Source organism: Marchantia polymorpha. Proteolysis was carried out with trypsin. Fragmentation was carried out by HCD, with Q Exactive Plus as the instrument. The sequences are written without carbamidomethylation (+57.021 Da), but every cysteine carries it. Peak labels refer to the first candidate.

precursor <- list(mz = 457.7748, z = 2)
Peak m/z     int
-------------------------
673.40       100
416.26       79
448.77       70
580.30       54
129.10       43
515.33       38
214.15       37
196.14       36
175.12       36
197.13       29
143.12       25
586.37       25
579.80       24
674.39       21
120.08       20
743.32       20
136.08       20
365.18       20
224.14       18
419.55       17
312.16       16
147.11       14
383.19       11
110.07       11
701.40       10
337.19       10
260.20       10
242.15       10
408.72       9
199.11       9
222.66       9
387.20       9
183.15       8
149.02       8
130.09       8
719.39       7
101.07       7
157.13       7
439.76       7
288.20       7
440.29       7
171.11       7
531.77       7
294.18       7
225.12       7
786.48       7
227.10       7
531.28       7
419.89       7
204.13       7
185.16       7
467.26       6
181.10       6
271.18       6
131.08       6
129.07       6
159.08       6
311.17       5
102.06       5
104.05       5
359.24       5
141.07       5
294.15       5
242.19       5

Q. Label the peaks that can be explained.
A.
mz,ion
175.12,y1
288.20,y2
359.24,y3
416.26,y4
515.33,y5
586.37,y6
673.40,y7
786.48,y8
242.15,b2
271.18,y2-NH3
224.14,b2-H2O
225.12,b2-NH3
311.17,b3-H2O
312.16,b3-NH3
383.19,b4-NH3
101.07,a1
214.15,a2
448.77,parent-H2O++
129.07,int. GA
131.08,int. SA-CO
141.07,int. SA-H2O
143.12,int. AV-CO
159.08,int. SA
171.11,int. AV

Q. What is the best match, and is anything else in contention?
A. {"QLSAVGAIR": "very high"}

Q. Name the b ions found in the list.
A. b2.